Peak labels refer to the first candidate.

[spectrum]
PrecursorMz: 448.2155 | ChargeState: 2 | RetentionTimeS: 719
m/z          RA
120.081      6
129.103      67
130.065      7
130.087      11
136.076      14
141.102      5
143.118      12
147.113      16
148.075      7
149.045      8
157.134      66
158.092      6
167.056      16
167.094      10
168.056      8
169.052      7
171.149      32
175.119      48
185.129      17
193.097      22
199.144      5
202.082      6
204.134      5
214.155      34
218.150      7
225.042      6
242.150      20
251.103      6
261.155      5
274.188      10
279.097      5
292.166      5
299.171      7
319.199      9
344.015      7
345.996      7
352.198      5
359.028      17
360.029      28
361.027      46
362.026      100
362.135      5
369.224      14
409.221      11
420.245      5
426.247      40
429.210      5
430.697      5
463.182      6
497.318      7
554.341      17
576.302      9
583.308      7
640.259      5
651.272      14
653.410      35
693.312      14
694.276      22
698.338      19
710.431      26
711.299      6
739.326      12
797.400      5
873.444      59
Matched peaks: none
Ranked matches: unassigned

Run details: Enzyme used for proteolysis: trypsin. The instrument in this experiment was Q Exactive HF; ions were fragmented by HCD.